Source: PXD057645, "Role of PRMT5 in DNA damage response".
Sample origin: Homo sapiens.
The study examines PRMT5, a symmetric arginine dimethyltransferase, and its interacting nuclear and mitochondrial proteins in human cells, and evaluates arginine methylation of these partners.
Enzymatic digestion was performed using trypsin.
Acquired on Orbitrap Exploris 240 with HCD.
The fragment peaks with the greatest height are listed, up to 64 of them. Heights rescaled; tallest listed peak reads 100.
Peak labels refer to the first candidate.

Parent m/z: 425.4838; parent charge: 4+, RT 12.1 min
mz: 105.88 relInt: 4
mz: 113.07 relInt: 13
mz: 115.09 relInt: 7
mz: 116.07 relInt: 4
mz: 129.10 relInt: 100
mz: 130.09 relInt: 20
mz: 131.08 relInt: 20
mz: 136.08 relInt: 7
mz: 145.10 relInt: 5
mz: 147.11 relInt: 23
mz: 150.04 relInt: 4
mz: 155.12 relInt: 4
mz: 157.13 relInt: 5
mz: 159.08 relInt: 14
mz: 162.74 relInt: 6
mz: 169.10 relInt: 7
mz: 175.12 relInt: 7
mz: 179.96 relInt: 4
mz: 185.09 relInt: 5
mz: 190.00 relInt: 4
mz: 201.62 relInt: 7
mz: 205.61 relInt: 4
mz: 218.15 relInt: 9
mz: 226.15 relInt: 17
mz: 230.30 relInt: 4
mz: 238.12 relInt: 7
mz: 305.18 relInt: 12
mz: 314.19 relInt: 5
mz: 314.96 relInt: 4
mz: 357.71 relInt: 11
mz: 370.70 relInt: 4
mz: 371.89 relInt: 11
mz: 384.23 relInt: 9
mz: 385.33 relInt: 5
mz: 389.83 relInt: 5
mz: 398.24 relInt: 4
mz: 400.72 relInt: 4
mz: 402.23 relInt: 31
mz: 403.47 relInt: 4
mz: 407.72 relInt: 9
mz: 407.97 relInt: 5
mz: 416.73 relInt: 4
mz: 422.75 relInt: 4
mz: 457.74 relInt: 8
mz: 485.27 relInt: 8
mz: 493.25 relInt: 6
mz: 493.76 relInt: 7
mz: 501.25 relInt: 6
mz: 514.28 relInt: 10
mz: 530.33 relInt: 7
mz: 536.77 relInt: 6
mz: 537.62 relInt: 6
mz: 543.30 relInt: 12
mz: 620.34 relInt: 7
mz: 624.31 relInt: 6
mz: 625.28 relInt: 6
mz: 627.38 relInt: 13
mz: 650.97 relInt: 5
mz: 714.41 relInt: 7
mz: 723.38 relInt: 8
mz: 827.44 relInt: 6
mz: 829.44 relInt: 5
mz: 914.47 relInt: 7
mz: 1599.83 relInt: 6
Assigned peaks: y1 (147.11), y2 (218.15), y3 (305.18), y4 (402.23), y4++ (201.62), y5 (530.33), y6 (627.38), y6++ (314.19), y7 (714.41), y7++ (357.71), y8 (829.44), y14+++ (485.27), y15+++ (514.28), y16+++ (543.30), y16++++ (407.72), b2 (159.08), b10++ (493.25), b11++ (536.77), y1-H2O (129.10), y1-NH3 (130.09), y4-H2O (384.23), a2 (131.08), y16++++ M+1 (407.97), b10++ M+1 (493.76)
Rank 1: ASSKRPATADSPKPSAK
Probability correct: 99%
Other contenders: none
PTMs: none; Calculated mass: 1697.9060 Da; Precursor error: +0.0 ppm; Share of listed intensity explained: 60%; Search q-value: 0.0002; Neutral mass: 1697.906 Da; Order taken from the database: K4-A9